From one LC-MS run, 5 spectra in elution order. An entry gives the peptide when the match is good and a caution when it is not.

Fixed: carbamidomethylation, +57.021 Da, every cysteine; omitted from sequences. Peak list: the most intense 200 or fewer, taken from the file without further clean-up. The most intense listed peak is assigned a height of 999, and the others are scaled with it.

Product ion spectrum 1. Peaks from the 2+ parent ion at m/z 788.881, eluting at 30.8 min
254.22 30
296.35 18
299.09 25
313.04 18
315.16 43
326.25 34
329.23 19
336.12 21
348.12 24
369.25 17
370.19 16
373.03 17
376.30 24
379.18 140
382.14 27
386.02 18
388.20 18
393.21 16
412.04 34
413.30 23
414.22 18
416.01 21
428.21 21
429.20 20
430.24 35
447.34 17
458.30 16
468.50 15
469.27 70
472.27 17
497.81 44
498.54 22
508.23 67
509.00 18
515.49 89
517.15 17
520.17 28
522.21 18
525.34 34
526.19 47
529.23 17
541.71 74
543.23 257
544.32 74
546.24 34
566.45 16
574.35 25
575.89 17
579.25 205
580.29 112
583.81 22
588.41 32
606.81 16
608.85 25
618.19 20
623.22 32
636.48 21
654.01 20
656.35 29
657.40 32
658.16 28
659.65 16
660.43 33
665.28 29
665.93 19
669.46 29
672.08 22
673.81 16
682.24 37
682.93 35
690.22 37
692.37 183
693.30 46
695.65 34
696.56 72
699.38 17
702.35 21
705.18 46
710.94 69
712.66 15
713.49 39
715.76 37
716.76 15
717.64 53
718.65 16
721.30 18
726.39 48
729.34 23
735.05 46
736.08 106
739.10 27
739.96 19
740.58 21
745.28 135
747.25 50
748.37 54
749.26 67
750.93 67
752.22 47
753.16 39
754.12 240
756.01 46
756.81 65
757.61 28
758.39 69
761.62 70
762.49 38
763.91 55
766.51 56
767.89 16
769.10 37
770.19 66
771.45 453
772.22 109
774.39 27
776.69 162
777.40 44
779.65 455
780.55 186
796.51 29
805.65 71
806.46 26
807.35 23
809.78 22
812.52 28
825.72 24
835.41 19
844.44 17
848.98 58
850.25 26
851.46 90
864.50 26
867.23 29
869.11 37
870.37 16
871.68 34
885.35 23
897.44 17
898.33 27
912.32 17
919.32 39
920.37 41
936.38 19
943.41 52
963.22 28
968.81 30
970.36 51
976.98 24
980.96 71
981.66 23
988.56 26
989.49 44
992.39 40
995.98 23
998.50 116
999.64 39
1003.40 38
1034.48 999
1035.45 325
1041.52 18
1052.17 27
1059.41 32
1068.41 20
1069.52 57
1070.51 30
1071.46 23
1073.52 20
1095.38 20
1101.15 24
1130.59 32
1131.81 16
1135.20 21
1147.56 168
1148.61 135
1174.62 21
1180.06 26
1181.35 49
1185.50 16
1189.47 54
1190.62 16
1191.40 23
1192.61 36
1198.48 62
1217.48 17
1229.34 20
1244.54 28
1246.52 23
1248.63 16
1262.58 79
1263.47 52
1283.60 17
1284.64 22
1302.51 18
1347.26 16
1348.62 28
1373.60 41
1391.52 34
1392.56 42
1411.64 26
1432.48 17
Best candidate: no reliable match

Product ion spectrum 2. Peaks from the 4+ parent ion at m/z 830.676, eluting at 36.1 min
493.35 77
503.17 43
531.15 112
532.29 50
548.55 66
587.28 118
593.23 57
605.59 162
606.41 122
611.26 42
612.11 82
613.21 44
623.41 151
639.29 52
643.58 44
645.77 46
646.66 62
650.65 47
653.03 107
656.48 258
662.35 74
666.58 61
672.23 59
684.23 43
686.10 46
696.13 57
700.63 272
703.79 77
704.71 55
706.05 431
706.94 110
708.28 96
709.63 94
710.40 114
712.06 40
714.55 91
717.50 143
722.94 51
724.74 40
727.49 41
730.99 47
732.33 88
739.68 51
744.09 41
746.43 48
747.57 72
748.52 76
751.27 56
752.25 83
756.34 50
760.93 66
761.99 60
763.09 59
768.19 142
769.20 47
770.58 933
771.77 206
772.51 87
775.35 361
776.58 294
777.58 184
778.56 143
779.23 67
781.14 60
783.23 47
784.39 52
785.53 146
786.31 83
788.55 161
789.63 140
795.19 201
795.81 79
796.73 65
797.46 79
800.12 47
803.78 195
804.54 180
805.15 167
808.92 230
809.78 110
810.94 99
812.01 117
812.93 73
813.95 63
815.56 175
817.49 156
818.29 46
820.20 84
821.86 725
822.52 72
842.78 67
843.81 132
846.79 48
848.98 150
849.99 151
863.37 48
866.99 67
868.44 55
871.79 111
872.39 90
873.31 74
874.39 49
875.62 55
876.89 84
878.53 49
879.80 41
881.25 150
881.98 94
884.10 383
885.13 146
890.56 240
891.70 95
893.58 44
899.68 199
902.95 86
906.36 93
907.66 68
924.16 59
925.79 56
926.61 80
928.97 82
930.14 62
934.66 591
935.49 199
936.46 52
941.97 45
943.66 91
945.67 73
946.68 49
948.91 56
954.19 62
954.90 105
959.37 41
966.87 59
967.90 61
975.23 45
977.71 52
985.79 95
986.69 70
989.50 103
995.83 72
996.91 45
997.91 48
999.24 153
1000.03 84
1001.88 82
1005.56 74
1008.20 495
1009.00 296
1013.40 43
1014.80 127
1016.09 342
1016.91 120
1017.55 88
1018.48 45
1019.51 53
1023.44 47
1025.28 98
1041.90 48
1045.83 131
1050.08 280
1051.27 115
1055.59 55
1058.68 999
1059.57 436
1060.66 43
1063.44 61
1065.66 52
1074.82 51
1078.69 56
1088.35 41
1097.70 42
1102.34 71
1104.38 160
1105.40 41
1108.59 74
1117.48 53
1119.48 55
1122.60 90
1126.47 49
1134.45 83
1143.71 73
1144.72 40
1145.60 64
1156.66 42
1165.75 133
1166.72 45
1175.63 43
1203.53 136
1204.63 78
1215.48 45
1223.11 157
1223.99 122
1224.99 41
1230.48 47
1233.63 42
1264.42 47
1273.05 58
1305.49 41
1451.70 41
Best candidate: none found

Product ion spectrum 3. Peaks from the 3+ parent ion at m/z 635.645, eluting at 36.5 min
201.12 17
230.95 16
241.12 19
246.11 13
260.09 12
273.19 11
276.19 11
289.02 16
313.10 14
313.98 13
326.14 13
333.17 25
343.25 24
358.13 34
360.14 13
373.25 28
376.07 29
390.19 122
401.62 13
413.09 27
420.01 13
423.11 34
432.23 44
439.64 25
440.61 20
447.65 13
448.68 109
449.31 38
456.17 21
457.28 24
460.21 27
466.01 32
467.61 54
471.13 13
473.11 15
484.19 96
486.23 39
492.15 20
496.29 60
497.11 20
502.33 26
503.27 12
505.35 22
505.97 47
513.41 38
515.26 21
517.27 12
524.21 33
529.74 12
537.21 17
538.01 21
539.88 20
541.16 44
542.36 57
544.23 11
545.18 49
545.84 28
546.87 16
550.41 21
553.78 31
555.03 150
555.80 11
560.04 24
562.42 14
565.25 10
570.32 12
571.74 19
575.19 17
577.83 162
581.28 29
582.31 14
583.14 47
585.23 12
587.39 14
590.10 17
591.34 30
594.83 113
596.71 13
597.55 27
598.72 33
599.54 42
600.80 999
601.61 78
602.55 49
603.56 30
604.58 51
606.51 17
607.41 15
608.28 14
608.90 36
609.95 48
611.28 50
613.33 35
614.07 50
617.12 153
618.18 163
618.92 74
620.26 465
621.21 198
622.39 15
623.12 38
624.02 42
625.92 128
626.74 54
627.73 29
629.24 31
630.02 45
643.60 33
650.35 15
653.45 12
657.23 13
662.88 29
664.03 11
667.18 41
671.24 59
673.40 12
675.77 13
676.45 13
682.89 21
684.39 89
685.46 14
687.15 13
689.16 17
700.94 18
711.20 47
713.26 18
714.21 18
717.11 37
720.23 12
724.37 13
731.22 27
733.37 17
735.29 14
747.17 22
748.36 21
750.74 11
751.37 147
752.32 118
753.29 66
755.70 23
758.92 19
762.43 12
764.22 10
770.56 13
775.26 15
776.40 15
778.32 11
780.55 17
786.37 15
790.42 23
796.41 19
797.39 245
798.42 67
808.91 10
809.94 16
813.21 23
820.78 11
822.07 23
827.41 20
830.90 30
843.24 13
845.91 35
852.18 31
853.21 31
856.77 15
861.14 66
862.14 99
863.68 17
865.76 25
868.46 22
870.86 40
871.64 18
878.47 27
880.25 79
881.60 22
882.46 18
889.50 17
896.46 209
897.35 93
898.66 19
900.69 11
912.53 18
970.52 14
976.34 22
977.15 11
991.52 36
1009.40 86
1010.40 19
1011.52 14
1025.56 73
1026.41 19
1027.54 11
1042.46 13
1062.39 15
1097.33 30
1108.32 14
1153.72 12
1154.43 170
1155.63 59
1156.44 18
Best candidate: unidentified

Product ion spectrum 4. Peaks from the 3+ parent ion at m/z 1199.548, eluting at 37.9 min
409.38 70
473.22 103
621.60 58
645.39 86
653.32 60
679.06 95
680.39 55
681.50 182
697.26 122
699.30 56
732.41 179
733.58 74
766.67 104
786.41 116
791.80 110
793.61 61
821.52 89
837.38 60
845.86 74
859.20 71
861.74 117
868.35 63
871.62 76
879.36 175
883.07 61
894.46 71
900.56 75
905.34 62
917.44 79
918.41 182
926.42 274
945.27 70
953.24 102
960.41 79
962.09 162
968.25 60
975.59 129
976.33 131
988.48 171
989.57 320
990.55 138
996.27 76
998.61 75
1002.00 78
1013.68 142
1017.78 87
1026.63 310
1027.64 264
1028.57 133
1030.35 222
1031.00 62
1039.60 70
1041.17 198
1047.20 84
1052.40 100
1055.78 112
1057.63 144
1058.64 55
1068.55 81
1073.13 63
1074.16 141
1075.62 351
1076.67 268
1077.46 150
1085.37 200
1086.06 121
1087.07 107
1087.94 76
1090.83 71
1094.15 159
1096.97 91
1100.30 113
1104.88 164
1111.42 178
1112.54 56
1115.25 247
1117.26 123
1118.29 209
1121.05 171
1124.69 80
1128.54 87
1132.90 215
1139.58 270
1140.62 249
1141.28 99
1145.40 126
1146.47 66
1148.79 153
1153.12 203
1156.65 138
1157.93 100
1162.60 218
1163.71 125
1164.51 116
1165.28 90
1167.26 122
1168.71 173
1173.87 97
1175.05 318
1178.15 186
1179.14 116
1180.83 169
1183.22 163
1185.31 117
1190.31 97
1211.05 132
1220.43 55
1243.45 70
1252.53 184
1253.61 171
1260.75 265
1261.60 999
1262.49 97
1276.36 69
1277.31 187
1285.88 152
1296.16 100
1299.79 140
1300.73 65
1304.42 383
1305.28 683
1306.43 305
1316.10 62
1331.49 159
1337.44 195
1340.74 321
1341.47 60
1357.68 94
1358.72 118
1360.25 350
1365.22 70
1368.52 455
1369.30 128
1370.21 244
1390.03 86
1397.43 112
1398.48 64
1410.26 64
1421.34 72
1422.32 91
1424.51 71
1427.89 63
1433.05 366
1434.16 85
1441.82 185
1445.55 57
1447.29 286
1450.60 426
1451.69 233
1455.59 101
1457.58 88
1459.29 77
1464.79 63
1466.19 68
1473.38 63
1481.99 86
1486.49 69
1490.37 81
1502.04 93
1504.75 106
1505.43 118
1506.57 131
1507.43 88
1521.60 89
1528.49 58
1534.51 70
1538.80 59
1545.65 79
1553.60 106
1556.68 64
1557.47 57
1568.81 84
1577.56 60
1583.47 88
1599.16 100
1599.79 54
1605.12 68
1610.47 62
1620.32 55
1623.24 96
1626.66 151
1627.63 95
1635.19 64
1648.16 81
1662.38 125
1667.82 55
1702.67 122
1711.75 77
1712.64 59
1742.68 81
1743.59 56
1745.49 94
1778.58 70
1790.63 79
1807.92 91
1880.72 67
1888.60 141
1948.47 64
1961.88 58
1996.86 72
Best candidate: no confident match

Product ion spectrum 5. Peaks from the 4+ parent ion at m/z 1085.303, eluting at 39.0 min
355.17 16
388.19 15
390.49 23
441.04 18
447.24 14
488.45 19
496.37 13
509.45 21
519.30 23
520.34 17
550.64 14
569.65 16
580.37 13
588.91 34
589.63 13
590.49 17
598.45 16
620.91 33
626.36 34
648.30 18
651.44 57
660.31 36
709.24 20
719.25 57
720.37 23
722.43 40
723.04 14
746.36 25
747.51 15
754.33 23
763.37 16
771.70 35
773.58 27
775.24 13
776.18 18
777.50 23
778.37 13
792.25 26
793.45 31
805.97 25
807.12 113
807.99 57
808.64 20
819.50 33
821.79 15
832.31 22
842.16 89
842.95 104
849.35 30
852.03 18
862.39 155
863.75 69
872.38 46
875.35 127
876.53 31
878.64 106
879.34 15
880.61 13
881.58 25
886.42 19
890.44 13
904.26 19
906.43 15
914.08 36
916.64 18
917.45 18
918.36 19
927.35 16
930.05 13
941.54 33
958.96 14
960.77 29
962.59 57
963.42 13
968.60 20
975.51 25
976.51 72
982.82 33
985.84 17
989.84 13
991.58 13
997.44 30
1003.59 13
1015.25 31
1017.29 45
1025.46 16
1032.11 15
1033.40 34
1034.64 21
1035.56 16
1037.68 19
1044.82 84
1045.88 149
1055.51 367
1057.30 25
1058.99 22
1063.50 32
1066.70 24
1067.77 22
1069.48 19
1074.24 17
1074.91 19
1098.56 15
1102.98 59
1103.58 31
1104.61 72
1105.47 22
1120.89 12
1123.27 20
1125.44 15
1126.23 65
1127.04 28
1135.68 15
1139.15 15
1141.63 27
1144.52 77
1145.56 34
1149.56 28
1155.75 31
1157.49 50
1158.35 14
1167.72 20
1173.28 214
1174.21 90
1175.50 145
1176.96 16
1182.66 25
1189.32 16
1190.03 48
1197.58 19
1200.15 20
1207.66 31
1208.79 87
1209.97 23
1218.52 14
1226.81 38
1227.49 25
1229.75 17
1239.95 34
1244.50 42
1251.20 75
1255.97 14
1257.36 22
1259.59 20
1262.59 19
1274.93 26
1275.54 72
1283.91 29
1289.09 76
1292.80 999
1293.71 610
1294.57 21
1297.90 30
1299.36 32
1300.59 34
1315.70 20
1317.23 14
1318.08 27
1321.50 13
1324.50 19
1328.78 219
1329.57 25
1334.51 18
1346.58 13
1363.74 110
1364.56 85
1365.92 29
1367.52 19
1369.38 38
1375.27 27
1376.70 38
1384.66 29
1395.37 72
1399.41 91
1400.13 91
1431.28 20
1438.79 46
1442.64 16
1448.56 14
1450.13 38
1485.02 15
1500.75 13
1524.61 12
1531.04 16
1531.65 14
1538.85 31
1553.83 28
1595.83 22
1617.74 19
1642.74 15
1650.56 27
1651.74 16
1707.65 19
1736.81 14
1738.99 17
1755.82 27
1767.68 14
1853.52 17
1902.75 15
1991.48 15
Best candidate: no confident match

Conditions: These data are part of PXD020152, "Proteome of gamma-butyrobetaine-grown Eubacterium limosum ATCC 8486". The sample material stems from Eubacterium limosum. Proteome of Eubacterium limosum grown on gamma-butyrobetaine to identify enzymes for its demethylation. Four biological replicate cultures were analyzed; comparison to lactate-grown cells comes from earlier datasets. Recorded for this sample: strain: ATCC 8486; genome: CP019962.1; material: cells; treatment: gamma-butyrobetaine as growth substrate; dose: 50 mM; medium: defined anaerobic low salt medium. The digestion used trypsin. Which instrument? Orbitrap Fusion. Fragment masses are of low resolution, good to about 0.5 m/z.